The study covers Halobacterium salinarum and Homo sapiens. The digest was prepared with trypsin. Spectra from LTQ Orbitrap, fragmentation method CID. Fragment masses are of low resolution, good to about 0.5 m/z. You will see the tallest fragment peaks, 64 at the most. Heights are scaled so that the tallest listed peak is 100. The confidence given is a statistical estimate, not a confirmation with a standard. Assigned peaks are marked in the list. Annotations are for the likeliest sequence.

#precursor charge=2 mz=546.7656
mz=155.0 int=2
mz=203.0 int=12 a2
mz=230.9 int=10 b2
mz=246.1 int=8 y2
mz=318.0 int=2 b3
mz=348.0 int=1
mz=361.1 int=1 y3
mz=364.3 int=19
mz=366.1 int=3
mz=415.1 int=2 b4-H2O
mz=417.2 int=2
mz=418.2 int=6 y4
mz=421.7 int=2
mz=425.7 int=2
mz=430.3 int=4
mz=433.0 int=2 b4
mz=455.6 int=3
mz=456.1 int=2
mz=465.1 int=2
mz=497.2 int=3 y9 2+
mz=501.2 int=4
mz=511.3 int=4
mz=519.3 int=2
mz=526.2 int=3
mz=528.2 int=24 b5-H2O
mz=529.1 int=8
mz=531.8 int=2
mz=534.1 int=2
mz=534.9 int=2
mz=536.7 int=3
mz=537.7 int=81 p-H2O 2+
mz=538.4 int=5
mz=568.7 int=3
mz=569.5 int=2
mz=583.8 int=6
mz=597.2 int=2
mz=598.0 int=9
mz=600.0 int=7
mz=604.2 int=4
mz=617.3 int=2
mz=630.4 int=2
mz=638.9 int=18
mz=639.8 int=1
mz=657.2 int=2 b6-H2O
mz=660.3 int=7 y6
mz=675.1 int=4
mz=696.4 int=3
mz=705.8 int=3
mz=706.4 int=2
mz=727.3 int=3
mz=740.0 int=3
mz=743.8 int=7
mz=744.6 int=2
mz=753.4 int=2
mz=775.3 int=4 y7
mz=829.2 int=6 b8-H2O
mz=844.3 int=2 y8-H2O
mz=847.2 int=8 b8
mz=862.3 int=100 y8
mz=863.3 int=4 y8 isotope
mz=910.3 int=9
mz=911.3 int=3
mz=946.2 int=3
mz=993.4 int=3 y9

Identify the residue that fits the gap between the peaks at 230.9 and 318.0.
Gap 87.1: serine (S), residue mass 87.0.

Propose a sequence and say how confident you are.
VMSDLEGDVK
Match probability: 0.99